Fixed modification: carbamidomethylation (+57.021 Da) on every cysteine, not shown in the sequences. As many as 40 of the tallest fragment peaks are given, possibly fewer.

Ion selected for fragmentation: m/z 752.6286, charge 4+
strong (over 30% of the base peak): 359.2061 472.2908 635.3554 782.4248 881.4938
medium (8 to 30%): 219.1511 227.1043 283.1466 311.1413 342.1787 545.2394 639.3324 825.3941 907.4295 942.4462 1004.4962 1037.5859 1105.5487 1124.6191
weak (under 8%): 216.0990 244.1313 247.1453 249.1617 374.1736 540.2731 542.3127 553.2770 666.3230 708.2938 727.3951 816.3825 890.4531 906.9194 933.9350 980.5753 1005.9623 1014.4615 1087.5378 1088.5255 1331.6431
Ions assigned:
ion	m/z
int NT	216.0990
int VF-CO	219.1511
int PE	227.1043
int SGV	244.1313
int VF	247.1453
int FY-CO	283.1466
int FY	311.1413
y(3)-NH3	342.1787
y(3)	359.2061
int PEF	374.1736
y(4)	472.2908
b(4)	542.3127
int PEFGN	545.2394
b(9)^2+	553.2770
y(5)	635.3554
b(5)-NH3	639.3324
b(11)^2+	666.3230
b(6)	727.3951
y(6)	782.4248
b(14)-H2O^2+	816.3825
b(14)^2+	825.3941
y(7)	881.4938
b(7)	890.4531
b(15)^2+	906.9194
b(16)-NH3^2+	933.9350
b(16)^2+	942.4462
b(8)	1004.4962
b(18)-NH3^2+	1005.9623
y(9)	1037.5859
b(9)-H2O	1087.5378
b(9)-NH3	1088.5255
b(9)	1105.5487
y(10)	1124.6191
b(11)	1331.6431
Candidates: {"KYHLNAYNTPEFGNYASGVVFYLPSR": "confident, 99%"}
Mods: none
Calculated monoisotopic mass: 3006.4664 Da
Mass error: +6.3 ppm
Share of listed intensity explained: 94%
Cleavages seen: 15 of 25
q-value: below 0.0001

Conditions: Sample source (organism): Bombyx mori. Recorded for this sample: material: whole animal; time: egg, freshly laid (white); stage: egg. Protease used: trypsin. Acquisition: HCD on Orbitrap Exploris 480.